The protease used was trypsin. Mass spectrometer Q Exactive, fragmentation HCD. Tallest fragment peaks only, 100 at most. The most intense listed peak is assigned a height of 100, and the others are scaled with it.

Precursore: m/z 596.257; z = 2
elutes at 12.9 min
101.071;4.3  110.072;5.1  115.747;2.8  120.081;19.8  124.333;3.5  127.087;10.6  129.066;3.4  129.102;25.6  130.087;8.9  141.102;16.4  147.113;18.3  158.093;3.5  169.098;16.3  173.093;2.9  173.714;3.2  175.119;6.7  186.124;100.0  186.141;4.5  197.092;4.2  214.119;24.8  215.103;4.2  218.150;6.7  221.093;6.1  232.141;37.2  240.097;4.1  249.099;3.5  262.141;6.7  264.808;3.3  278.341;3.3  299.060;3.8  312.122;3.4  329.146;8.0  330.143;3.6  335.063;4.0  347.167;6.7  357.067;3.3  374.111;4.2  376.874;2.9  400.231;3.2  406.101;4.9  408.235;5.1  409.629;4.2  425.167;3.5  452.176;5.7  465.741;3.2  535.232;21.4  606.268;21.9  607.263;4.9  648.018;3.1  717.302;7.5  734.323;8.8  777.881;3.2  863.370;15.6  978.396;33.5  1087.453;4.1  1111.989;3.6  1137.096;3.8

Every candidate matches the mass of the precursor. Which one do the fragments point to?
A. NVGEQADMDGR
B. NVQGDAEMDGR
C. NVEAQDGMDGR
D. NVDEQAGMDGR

Answer: D

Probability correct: 99%
Interpreted peaks: 186.124 [a2], 232.141 [y2], 978.396 [y9], 214.119 [b2], 606.268 [y6], 535.232 [y5], 863.370 [y8], 734.323 [y7], 329.146 [b3], 717.302 [y7-NH3], 175.119 [y1], 347.167 [y3], 101.071 [Imm-Q], 197.092 [b2-NH3], 215.103 [int VD], 330.143 [y3-NH3], 158.093 [y1-NH3], 129.066 [int AG], 312.122 [b3-NH3]